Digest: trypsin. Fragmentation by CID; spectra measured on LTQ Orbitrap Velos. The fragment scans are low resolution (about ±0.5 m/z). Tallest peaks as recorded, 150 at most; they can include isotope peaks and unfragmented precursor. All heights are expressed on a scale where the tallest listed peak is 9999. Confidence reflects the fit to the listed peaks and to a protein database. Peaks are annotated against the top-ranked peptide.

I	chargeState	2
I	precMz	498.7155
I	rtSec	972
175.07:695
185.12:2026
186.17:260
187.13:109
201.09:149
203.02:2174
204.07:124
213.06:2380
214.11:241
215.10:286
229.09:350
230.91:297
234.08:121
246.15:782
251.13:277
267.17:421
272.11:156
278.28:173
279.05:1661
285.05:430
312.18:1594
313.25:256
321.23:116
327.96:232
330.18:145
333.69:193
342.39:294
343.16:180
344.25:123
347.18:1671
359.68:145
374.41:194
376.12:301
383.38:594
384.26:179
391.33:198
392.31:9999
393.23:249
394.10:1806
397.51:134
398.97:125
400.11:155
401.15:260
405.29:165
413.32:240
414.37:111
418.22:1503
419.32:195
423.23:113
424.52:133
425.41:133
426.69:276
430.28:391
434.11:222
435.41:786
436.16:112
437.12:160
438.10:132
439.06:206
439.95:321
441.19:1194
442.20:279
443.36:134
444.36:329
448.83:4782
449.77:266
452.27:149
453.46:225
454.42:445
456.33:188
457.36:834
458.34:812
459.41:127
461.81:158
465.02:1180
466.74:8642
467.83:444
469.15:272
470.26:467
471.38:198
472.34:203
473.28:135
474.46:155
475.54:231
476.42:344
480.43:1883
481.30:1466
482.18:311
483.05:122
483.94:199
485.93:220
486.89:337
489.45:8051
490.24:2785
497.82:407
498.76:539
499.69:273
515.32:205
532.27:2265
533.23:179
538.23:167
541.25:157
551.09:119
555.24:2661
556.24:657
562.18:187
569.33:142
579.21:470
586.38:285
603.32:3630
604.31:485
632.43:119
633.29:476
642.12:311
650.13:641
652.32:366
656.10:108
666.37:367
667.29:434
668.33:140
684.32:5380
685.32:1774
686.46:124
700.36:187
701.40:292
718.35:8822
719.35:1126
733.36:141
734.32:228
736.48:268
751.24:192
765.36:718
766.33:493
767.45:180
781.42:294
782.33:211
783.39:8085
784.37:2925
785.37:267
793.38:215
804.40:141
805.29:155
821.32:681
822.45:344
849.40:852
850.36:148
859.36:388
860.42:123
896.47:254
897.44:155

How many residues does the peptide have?
It has 9 residues.

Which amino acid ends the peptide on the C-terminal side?
Arginine, i.e. R.

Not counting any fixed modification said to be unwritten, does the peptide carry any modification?
Yes, it has oxidation on M1.

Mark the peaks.
175.07 y1 | 246.15 y2 | 347.18 y3 | 418.22 y4 | 532.27 y5 | 603.32 y6 | 718.35 y7 | 849.40 y8 | 279.05 b2 | 394.10 b3 | 465.02 b4 | 579.21 b5 | 650.13 b6 | 229.09 y2-NH3 | 376.12 b3-H2O | 734.32 b7-NH3 | 251.13 a2 | 489.45 parent-H2O^2 | 419.32 y4+i | 533.23 y5+i | 604.31 y6+i | 719.35 y7+i | 850.36 y8+i

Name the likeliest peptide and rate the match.
- M(ox)MDANATAR | 95%
- MM(ox)DANATAR | 5%
The fragments leave the site open.

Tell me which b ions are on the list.
b2, b3, b4, b5 and b6.

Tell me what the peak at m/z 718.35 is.
The peak at m/z 718.35 is y7: the last 7 residues (DANATAR), charge 1+.

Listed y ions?
y1, y2, y3, y4, y5, y6, y7 and y8.

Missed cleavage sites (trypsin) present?
None.